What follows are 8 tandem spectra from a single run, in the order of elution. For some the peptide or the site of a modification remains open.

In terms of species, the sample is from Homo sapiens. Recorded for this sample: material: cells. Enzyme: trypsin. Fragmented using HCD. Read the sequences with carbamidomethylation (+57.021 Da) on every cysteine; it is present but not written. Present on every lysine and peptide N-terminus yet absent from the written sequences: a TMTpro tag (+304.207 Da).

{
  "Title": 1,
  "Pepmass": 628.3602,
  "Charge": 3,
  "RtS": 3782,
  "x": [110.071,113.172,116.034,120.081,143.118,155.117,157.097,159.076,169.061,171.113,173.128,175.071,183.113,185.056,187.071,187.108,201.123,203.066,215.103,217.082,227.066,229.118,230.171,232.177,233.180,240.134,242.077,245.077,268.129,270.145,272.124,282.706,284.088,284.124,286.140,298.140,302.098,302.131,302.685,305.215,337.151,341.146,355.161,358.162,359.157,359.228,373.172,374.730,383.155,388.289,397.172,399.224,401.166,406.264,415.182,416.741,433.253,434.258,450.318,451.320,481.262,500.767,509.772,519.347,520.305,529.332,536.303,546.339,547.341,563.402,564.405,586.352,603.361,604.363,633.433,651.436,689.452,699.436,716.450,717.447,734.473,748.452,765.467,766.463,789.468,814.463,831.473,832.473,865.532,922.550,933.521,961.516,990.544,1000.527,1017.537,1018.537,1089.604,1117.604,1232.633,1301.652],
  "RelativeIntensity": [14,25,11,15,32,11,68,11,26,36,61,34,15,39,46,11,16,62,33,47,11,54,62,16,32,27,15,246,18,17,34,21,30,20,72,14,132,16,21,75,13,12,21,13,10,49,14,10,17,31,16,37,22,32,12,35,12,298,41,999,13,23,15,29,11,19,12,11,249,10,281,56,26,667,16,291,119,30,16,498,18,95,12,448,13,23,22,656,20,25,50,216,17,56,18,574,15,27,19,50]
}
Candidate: ELGLDEGVDSLK
Conf.: 99%
Peak assignments:
143.12  int(LG-CO)
157.10  int(GV)
159.08  int(EG-CO)
169.06  int(EG-H2O)
171.11  int(LG)
173.13  int(SL-CO)
175.07  int(DS-CO)
183.11  int(SL-H2O)
185.06  int(DS-H2O)
187.07  int(EG)
187.11  int(VD-CO)
201.12  int(SL)
203.07  int(DS)
215.10  int(VD)
217.08  int(DE-CO)
227.07  int(DE-H2O)
229.12  int(LD)
245.08  int(DE)
272.12  int(GVD)
282.71  y2++
284.09  int(DEG-H2O)
286.14  int(GLD)
302.10  int(DEG)
305.22  whole tag
358.16  int(LDE)
359.16  int(GVDS)
374.73  y4-H2O++
399.22  int(LGLD)
401.17  int(DEGV)
406.26  a1+
415.18  int(GLDE)
434.26  b1+
451.32  y1+
519.35  a2+
529.33  b2-H2O+
547.34  b2+
564.41  y2+
586.35  b3-H2O+
604.36  b3+
651.44  y3+
689.45  a4+
699.44  b4-H2O+
717.45  b4+
748.45  y4-H2O+
766.46  y4+
814.46  b5-H2O+
832.47  b5+
865.53  y5+
922.55  y6+
933.52  a6+
961.52  b6+
990.54  a7+
1000.53  b7-H2O+
1018.54  b7+
1089.60  a8+
1117.60  b8+
1232.63  b9+
1301.65  b10-H2O+

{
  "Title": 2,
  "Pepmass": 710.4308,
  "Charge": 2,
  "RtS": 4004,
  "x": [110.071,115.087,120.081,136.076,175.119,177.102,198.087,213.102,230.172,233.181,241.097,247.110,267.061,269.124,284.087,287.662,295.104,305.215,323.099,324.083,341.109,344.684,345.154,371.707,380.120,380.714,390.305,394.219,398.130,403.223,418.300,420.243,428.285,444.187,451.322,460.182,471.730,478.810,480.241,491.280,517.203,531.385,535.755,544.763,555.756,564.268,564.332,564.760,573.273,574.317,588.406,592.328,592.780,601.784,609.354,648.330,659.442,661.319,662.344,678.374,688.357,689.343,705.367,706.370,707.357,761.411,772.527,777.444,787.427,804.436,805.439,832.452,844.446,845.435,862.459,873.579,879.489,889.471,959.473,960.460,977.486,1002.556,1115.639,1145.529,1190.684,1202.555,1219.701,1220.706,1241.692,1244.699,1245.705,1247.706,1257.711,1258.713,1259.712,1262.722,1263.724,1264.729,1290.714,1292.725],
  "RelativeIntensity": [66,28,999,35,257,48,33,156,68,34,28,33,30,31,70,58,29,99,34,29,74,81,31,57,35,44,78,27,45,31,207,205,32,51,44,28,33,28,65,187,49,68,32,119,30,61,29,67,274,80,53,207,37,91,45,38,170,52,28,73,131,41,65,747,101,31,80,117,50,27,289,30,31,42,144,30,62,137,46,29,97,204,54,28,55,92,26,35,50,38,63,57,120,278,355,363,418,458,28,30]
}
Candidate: LLGAITTAAER
Conf.: 90%
Peak assignments:
175.12  y1+
305.22  whole tag
390.31  a1+
418.30  b1+
531.39  b2+
588.41  b3+
648.33  y6+
659.44  b4+
761.41  y7+
772.53  b5+
832.45  y8+
873.58  b6+
889.47  y9+
1002.56  y10+

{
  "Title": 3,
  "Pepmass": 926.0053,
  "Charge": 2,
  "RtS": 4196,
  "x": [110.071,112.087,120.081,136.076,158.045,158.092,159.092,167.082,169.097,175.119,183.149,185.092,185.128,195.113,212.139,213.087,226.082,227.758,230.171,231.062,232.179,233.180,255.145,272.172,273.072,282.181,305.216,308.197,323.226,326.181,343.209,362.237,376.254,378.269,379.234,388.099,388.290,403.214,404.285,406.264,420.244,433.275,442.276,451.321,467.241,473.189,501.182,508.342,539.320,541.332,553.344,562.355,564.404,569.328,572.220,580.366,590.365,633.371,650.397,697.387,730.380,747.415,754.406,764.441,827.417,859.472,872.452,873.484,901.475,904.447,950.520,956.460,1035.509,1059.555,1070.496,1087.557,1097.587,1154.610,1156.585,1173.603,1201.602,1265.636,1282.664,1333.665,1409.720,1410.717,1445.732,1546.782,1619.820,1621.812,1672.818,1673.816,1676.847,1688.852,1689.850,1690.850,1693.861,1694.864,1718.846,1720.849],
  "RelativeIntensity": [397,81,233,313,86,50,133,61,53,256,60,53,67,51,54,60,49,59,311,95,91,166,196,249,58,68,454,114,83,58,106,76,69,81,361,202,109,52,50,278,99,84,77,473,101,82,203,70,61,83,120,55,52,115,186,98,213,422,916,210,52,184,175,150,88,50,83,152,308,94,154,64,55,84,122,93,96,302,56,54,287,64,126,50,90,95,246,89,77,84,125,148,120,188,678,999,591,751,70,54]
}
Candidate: TYQGFWNPPLAPR
Conf.: 90%
Peak assignments:
112.09  imm. R-NH3
120.08  imm. F
136.08  imm. Y
158.09  y1-NH3+
159.09  imm. W
175.12  y1+
255.15  y2-NH3+
272.17  y2+
282.18  int(PLA)
305.22  whole tag
308.20  int(PPL)
326.18  y3-NH3+
343.21  y3+
378.27  a1+
379.23  int(PPLA)
406.26  b1+
541.33  a2+
553.34  y5+
569.33  b2+
633.37  y6-NH3+
650.40  y6+
697.39  b3+
747.42  y7-NH3+
754.41  b4+
764.44  y7+
873.48  a5+
901.48  b5+
950.52  y8+
1059.56  a6+
1087.56  b6+
1097.59  y9+
1154.61  y10+
1173.60  a7+
1201.60  b7+
1265.64  y11-NH3+
1282.66  y11+
1445.73  y12+

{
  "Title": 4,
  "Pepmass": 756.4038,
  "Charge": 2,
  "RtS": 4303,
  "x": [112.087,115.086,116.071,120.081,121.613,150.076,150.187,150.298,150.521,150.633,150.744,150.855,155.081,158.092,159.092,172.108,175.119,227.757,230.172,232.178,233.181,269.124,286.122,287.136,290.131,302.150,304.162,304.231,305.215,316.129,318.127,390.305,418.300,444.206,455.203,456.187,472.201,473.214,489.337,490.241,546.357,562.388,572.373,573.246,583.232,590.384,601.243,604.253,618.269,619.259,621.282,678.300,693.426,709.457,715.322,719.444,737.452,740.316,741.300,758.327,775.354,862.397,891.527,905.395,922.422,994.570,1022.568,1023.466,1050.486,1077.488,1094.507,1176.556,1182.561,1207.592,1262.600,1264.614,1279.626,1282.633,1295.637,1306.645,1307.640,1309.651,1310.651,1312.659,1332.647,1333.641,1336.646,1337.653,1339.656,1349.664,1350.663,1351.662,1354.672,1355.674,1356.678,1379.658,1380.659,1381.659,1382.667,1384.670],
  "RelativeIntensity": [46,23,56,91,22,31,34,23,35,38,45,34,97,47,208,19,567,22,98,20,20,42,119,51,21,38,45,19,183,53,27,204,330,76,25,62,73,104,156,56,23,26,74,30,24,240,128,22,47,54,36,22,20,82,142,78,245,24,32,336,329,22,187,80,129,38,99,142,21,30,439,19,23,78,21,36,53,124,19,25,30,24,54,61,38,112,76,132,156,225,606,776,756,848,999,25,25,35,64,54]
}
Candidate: IATFPGMWER
Conf.: 99%
Peak assignments:
112.09  imm. R-NH3
120.08  imm. F
158.09  y1-NH3+
159.09  imm. W
175.12  y1+
286.12  int(PGM)
287.14  y2-NH3+
302.15  int(FPG)
304.16  y2+
305.22  whole tag
390.31  a1+
418.30  b1+
472.20  int(PGMW)
473.21  y3-NH3+
489.34  b2+
490.24  y3+
562.39  a3+
572.37  b3-H2O+
590.38  b3+
601.24  int(PGMWE)
604.25  y4-NH3+
621.28  y4+
678.30  y5+
709.46  a4+
719.44  b4-H2O+
737.45  b4+
758.33  y6-NH3+
775.35  y6+
891.53  b6+
905.40  y7-NH3+
922.42  y7+
994.57  a7+
1022.57  b7+
1023.47  y8+
1077.49  y9-NH3+
1094.51  y9+

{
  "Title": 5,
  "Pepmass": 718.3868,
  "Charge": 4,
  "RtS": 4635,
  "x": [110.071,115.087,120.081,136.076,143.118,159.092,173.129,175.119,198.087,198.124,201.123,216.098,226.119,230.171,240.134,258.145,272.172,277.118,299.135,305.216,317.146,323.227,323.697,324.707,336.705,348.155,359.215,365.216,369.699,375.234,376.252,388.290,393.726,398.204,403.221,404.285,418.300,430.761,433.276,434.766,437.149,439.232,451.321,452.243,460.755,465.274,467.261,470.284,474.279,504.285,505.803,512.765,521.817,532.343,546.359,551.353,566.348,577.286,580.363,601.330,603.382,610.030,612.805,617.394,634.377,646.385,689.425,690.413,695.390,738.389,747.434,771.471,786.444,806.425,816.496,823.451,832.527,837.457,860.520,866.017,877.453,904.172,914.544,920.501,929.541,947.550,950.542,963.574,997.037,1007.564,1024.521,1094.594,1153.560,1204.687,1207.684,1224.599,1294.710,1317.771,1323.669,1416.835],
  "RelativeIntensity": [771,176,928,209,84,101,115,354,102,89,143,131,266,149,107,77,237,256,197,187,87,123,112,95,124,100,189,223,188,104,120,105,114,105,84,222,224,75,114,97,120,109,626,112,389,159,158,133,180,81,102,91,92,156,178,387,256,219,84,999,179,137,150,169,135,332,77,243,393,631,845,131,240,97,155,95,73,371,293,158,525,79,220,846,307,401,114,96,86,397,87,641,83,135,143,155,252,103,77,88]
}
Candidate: INNACFEAVVVTNTIPQEDK
Conf.: 99%
Peak assignments:
120.08  imm. F
299.14  int(TNT-H2O)
305.22  whole tag
317.15  int(TNT)
348.16  int(FEA)
403.22  y4-H2O++
418.30  b1+
437.15  int(CFE)
451.32  y1+
452.24  y5-NH3++
460.76  y5++
532.34  b2+
566.35  y2+
646.39  b3+
695.39  y3+
806.43  y4-NH3+
823.45  y4+
877.45  b5+
920.50  y5+
1024.52  b6+
1153.56  b7+
1224.60  b8+
1323.67  b9+

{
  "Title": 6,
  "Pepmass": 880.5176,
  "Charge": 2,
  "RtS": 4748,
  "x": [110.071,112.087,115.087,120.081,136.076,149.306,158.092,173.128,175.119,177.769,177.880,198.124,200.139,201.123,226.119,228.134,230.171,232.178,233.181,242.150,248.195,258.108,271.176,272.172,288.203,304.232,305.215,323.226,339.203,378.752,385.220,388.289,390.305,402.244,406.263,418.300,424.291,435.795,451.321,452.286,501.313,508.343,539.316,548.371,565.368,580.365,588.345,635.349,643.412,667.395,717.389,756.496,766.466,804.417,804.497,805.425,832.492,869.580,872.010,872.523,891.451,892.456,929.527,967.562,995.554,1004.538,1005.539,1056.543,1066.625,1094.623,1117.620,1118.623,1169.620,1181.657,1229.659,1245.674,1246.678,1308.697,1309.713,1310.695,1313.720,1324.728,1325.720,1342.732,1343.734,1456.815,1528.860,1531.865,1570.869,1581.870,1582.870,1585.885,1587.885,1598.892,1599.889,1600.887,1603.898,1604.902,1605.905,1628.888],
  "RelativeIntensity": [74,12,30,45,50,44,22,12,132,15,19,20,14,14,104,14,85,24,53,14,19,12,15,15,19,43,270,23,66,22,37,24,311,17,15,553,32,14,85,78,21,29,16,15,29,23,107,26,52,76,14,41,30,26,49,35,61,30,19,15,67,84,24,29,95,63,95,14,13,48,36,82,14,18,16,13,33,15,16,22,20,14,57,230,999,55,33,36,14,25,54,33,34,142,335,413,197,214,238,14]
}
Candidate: LPQLLSSESVNLR
Conf.: 99%
Peak assignments:
112.09  imm. R-NH3
158.09  y1-NH3+
175.12  y1+
271.18  y2-NH3+
288.20  y2+
305.22  whole tag
339.20  int(PQL)
385.22  y3-NH3+
390.31  a1+
402.24  y3+
418.30  b1+
452.29  int(PQLL)
501.31  y4+
539.32  int(PQLLS)
588.35  y5+
643.41  b3+
717.39  y6+
756.50  b4+
804.42  y7+
869.58  b5+
872.01  p-NH3++
891.45  y8+
1004.54  y9+
1117.62  y10+
1245.67  y11+
1324.73  y12-H2O+
1325.72  y12-NH3+
1342.73  y12+

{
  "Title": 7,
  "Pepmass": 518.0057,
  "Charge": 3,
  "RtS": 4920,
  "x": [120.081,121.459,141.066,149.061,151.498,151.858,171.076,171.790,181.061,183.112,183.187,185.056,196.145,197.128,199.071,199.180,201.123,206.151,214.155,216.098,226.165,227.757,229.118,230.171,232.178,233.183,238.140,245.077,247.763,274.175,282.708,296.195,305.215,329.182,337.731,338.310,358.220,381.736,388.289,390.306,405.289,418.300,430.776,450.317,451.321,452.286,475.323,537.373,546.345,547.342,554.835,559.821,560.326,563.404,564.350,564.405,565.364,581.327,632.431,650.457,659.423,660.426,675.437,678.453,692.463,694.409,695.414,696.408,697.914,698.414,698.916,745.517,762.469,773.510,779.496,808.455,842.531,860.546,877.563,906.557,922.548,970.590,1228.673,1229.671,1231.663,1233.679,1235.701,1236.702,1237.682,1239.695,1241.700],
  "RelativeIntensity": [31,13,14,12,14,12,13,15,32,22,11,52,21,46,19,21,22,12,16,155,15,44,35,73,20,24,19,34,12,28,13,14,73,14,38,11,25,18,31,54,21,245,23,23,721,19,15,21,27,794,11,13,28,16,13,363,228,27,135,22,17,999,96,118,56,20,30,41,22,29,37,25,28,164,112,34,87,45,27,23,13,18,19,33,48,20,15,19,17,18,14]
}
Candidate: LELISQLK
Conf.: 50%
Close rivals: LELLSQIK (prob. 50%)
Leucine and isoleucine cannot be told apart here.
Peak assignments for the first candidate:
183.11  int(IS-H2O)
201.12  int(IS)
216.10  int(SQ)
226.17  y1++
282.71  y2++
305.22  whole tag
329.18  int(ISQ)
381.74  y4-NH3++
390.31  a1+
418.30  b1+
451.32  y1+
547.34  b2+
564.41  y2+
632.43  a3+
660.43  b3+
675.44  y3-NH3+
692.46  y3+
745.52  a4+
762.47  y4-NH3+
773.51  b4+
779.50  y4+
842.53  b5-H2O+
860.55  b5+
970.59  b6-H2O+

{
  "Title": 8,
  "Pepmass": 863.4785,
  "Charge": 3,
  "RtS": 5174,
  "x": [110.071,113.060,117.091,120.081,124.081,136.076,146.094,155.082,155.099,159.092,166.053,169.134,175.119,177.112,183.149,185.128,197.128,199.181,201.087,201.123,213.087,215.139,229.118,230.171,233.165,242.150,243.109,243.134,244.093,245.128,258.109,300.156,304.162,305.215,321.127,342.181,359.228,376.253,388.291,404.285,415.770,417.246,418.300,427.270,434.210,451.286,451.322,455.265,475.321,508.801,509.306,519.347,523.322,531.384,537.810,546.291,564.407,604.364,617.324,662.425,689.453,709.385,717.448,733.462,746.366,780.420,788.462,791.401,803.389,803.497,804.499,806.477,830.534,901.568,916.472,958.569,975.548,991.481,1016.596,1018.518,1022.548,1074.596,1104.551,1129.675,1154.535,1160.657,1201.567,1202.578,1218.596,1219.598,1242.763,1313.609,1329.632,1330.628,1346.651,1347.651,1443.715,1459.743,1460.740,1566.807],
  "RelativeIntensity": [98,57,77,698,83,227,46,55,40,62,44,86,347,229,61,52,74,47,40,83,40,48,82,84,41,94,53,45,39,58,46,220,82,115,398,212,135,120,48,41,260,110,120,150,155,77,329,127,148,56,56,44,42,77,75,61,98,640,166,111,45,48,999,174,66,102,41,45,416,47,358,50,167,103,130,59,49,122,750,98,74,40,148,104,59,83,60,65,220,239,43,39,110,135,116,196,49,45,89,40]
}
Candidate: AVEILADIIQNSTLGEAEIER
Conf.: 99%
Peak assignments:
175.12  y1+
185.13  int(LA)
197.13  int(TL-H2O)
201.09  int(EA)
201.12  int(VE-CO)
215.14  int(TL)
229.12  int(VE)
242.15  int(IQ)
243.11  int(QN)
243.13  int(EI)
258.11  int(GEA)
300.16  int(LAD)
304.16  y2+
305.22  whole tag
376.25  b1+
417.25  y3+
475.32  b2+
546.29  y4+
604.36  b3+
617.32  y5+
689.45  a4+
717.45  b4+
746.37  y6+
803.39  y7+
830.53  b5+
901.57  b6+
916.47  y8+
1016.60  b7+
1104.55  y10+
1129.68  b8+
1201.57  y11-NH3+
1202.58  y11-NH3+ M+1
1218.60  y11+
1219.60  y11+ M+1
1242.76  b9+
1329.63  y12-NH3+
1330.63  y12-NH3+ M+1
1346.65  y12+
1459.74  y13+